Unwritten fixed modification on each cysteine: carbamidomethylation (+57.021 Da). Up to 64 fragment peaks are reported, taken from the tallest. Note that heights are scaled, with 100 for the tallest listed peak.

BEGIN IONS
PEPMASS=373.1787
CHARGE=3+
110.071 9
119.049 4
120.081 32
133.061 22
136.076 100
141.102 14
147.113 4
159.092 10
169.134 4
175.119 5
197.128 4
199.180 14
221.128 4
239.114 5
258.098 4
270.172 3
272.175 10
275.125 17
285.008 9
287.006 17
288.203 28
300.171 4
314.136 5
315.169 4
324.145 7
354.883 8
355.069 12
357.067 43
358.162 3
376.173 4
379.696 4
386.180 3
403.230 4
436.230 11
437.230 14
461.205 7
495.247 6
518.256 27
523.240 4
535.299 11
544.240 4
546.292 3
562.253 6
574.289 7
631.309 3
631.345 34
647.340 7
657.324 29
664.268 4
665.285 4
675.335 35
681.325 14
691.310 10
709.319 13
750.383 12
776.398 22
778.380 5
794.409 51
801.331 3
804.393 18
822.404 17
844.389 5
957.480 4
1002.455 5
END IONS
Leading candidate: IWHHTFYN
Certainty: 0.99
Competing matches: nothing close
Calculated monoisotopic mass: 1116.5141 Da
Precursor error: +0.1 ppm
Share of listed intensity explained: 50%
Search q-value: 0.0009
Observed mass: 1116.514 Da
What each peak is:
imm(Y): 136.076
a6: 794.409
b5: 675.335
imm(F): 120.081
b5-18: 657.324
y1: 133.061
b6-18: 804.393
b6: 822.404
b3: 437.230
imm(W): 159.092
a2: 272.175
imm(H): 110.071
b4: 574.289
internal WHH: 461.205
a5: 647.340
internal WHHT: 562.253
internal HHT: 376.173
y4: 544.240
b2: 300.171
y5-17: 664.268
internal HHTF: 523.240
internal HHT-18: 358.162
a4: 546.292
y6-17: 801.331
internal HTF: 386.180

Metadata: Taxonomy: Homo sapiens. Experimental condition: strain: Jurkat T cells with Raji B cells; material: cell lysate; extract: Strep-Tactin affinity purification of PD-1 complexes. The proteins were cleaved with trypsin. MS/MS acquired on Orbitrap Fusion Lumos. Fragment peaks have been charge-reduced to 1+ wherever their charge could be determined.